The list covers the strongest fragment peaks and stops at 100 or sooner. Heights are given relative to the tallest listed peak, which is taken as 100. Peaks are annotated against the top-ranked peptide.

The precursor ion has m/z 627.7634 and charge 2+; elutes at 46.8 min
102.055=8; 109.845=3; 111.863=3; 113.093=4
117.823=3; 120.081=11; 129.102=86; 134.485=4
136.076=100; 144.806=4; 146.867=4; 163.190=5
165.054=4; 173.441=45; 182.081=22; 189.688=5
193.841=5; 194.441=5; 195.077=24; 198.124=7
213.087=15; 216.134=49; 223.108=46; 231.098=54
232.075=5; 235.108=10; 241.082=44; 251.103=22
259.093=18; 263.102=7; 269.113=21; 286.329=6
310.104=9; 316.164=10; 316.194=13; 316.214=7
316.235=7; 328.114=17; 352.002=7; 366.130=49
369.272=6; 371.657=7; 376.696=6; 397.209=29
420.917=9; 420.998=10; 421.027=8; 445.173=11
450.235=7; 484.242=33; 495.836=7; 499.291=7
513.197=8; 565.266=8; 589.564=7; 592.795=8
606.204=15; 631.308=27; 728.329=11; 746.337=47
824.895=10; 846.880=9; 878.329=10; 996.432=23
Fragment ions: 102.06 a1, 120.08 imm(F), 136.08 imm(Y), 182.08 y1, 198.12 int(SK-18), 216.13 int(SK), 231.10 a2, 235.11 int(FS), 241.08 b2-18, 251.10 y2-18, 259.09 b2, 263.10 int(DF), 269.11 y2, 328.11 b3-18, 366.13 int(SYD), 397.21 y3, 450.24 int(FSKS), 484.24 y4, 513.20 int(SYDF), 606.20 b5-18, 631.31 y5, 728.33 y6-18, 746.34 y6, 996.43 y8
First choice: EESYDFSKSY
ID confidence: 0.99
Lower-ranked matches: n/a
Precursor mass error: +2.7 ppm; Explained intensity: 59%; Bonds covered: 7 of 9; Protein match: Tight junction protein 2 (TJP2, Q9UDY2); Species: Homo sapiens

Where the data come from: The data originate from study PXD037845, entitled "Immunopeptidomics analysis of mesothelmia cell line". Sample species: Homo sapiens. Digestion: none; peptides measured without protease treatment. Mass spectrometer used: Orbitrap Fusion.